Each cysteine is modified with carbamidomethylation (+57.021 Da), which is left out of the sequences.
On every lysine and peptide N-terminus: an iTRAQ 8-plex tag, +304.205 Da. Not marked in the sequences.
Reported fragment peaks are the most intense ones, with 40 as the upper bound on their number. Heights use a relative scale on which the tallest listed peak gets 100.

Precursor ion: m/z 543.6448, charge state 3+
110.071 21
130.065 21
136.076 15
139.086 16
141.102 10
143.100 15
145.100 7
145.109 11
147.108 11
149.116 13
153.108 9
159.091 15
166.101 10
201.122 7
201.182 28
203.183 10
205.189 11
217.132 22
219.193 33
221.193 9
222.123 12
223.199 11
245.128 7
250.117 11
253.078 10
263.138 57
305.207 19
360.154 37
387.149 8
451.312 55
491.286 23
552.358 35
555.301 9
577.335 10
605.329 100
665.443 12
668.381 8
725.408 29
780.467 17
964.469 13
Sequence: WNPFDLTK (99%)
PTMs: only the fixed ones
Chemical formula: C63[13C]14H117N17[15N]2O19
Calculated mass: 1627.9184 Da
Precursor mass error: -3.5 ppm
Share of listed intensity explained: 38%
Bond coverage: 6 of 7
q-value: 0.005
Source protein: Catalase (cat, B9VJF7)
Residues: 293-300
Precursor neutral mass: 1627.913 Da
Interpreted peaks: 159.09 is imm. W, 305.21 is cleaved tag, 451.31 is y1, 491.29 is b1, 552.36 is y2, 577.34 is a2, 605.33 is b2, 665.44 is y3, 780.47 is y4, 964.47 is b5

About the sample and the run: The digest was prepared with trypsin. The instrument was Q Exactive.